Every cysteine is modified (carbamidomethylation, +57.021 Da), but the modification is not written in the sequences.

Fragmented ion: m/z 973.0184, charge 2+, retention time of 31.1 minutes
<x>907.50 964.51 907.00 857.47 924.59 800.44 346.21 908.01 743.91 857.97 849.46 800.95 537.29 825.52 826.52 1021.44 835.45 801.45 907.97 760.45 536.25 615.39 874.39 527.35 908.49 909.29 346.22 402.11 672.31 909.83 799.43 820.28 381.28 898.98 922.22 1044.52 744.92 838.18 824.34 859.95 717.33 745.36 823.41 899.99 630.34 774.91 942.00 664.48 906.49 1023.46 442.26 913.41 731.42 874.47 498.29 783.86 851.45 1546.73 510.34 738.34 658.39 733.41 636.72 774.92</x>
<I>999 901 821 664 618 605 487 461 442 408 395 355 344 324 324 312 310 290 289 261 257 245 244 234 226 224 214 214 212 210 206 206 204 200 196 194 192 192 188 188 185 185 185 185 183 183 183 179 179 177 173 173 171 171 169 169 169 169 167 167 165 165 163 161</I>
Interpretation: VVISQGKIVFEDGNINVN (0.99)
Modified residues: none; Intensity explained: 34%; Bonds covered: 11 of 17; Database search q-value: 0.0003; Organism: Homo sapiens; Neutral mass: 1944.022 Da; Cleavage: one end was not made by the enzyme; Order not fixed by the main ion series: V1-S4, G6-I8, G13-N14
Fragment annotation: 907.00 (b17^2+); 857.47 (b16^2+); 924.59 (b9); 800.44 (b15^2+); 346.21 (y3); 743.91 (b14^2+); 825.52 (b8); 1021.44 (y9); 874.39 (y8); 527.35 (b5); 381.28 (b4-H2O); 745.36 (y7); 630.34 (y6); 906.49 (b9-H2O); 442.26 (y4-NH3); 1546.73 (y14); 510.34 (b5-NH3); 658.39 (b12^2+)

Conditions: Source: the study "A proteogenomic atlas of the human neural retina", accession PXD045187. Biological source: Homo sapiens. Proteogenomic atlas of the healthy human neural retina, combining long-read RNA sequencing, whole-genome sequencing and shotgun proteomics to find novel transcript and protein isoforms. Neural retina from three donors without visual impairment was digested with several proteases to maximise coverage and searched against a custom database of predicted novel open reading frames. Recorded for this sample: material: neural retina; clinical group: healthy (no visual impairment). Cleaved with chymotrypsin. Instrument: timsTOF Pro 2. MS2 resolution: low (0.5 m/z tolerance).